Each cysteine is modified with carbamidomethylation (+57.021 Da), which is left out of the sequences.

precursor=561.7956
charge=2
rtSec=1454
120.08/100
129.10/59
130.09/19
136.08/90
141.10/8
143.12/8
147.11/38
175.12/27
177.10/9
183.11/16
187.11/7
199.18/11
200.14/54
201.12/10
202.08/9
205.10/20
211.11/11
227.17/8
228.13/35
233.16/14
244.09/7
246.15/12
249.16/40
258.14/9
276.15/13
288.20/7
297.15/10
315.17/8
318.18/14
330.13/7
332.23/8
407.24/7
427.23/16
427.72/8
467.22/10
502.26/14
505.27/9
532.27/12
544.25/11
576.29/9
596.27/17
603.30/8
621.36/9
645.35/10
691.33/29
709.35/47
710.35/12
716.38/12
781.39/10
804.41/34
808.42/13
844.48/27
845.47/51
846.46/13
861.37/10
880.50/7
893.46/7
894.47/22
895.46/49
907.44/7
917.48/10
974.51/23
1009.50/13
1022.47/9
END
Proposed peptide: LNSVLEYER
Match probability: 99%
Modified residues: none; Formula: C49H79N13O17; Calculated mass: 1121.5717 Da; Precursor mass error: +4.4 ppm; Explained intensity: 32%; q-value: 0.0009; Measured neutral mass: 1121.577 Da; Residues the ladder does not order: Y7-E8
Annotation: Imm-Y (136.08) | a_2 (200.14) | y_7 (895.46) | y_5 (709.35) | b_2 (228.13) | y_1 (175.12) | y_4 (596.27) | y_8 (1009.50) | y_6 (808.42) | b_2-NH3 (211.11) | y_3 (467.22) | b_3-H2O (297.15) | internal VLEY (505.27) | b_3 (315.17)

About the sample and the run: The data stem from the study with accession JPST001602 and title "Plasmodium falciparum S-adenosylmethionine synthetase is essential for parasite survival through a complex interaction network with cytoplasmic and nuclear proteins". Sample conditions: organism: Plasmodium falciparum; strain: NF54; extract: streptavidin pull-down of biotinylated proteins; method: nanoLC-MS/MS Orbitrap Exploris 480 DDA positive mode. Digestion of the proteins employed trypsin. Tandem mass spectra were obtained by HCD.